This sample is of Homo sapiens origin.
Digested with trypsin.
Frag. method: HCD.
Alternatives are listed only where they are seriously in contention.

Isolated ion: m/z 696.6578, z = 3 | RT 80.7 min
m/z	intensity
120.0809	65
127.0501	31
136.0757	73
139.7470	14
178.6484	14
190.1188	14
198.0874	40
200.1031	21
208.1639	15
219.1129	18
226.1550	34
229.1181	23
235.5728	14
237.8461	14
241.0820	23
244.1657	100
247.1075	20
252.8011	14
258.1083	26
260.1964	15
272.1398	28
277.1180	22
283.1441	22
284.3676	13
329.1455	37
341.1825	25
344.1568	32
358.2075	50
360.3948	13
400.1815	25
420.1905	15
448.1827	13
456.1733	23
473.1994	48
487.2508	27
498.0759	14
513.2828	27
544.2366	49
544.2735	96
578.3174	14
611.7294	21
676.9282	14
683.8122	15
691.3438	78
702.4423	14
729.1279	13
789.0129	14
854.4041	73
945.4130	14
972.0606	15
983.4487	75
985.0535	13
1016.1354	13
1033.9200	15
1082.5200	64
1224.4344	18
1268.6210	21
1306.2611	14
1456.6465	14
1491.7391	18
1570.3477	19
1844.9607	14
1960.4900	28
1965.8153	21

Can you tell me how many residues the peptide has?
Residue count: 18.

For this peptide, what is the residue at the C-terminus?
Lysine, K.

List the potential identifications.
[+43.0058]-TAQEAFESVVEYFGENPK (99%)

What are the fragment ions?
244.1657 = y2, 544.2735 = y5, 691.3438 = y6, 983.4487 = y8, 136.0757 = imm. Y, 854.4041 = y7, 120.0809 = imm. F, 1082.5200 = y9, 358.2075 = y3, 544.2366 = b5, 473.1994 = b4, 198.0874 = b2-H2O, 329.1455 = int. AQE, 226.1550 = y2-H2O, 344.1568 = b3, 487.2508 = y4, 258.1083 = int. QE, 400.1815 = int. AQEA, 341.1825 = y3-NH3, 456.1733 = b4-NH3, 229.1181 = int. VE, 277.1180 = int. FE, 200.1031 = int. AQ, 1268.6210 = y11, 219.1129 = int. AF, 448.1827 = int. FGEN

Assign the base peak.
The ion y2 gives the peak at m/z 244.1657; it corresponds to the last 2 residues (PK), charge 1+.

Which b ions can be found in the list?
b3, b4 and b5.

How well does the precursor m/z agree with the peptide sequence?
m/z (calc) = 696.6567; error = +1.5 ppm.

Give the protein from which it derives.
Formin-like protein 1 (FMNL1, O95466), residues 962 to 979.